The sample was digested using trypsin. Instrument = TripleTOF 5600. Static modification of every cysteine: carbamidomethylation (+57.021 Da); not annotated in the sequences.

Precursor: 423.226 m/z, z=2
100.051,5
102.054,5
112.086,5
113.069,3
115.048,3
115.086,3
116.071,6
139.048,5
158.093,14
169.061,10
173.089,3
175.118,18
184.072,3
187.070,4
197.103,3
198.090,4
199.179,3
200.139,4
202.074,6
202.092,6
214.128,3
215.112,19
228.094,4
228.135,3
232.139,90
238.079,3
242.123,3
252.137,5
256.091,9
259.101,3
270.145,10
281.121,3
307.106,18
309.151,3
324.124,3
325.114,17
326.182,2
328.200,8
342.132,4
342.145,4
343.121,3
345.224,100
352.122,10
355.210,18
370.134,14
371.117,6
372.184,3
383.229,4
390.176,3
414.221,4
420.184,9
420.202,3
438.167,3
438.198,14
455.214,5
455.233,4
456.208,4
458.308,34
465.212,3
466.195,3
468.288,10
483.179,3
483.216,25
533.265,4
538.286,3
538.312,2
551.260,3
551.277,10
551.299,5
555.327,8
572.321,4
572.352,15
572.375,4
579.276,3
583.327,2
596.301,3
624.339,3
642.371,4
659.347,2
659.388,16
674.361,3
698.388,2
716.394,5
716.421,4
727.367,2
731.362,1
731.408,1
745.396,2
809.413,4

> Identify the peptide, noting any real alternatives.
EGSNIIGR, almost certain

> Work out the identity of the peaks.
y1 175.118
y2 232.139
y3 345.224
y4 458.308
y5 572.352
y6 659.388
y7 716.394
b2 187.070
y1-NH3 158.093
y2-H2O 214.128
y2-NH3 215.112
y3-NH3 328.200
y5-NH3 555.327
y7-H2O 698.388
b2-H2O 169.061
b3-H2O 256.091
b4-H2O 370.134
b4-NH3 371.117
b5-H2O 483.216
b6-H2O 596.301
a1 102.054
precursor-H2O++ 414.221
internal NI-CO 200.139
internal NI 228.135
internal GSN 259.101
internal GSNI 372.184
imm R-NH3 112.086

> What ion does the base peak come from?
You are looking at y3 at m/z 345.224, which corresponds to the last 3 residues (IGR), charge 1+.